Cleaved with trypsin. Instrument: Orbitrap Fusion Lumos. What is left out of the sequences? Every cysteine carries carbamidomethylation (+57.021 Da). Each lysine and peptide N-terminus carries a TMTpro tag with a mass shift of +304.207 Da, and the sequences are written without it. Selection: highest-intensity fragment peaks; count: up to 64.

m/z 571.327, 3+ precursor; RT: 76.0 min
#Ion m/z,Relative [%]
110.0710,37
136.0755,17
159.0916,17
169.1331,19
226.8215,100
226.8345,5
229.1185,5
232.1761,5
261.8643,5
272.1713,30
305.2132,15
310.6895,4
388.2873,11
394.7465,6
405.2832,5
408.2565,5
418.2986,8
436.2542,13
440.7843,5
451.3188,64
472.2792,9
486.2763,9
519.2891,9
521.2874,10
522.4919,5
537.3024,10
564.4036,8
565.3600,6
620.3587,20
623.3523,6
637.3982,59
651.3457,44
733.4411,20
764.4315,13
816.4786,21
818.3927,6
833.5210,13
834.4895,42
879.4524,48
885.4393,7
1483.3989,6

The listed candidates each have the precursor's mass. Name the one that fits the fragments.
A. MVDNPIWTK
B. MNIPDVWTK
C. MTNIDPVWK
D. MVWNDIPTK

C fits best. Compare the matched b and y ions: 2 for A, 2 for B, 8 for C and 2 for D.

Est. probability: 99%
Peak identities: 159.0916 is W immonium; 229.1185 is internal ID; 305.2132 is whole tag; 310.6895 is y(2)-NH3^2; 408.2565 is a(1); 436.2542 is b(1); 451.3188 is y(1); 519.2891 is b(2)-H2O; 537.3024 is b(2); 623.3523 is a(3); 637.3982 is y(2); 651.3457 is b(3); 764.4315 is b(4); 833.5210 is y(4); 879.4524 is b(5)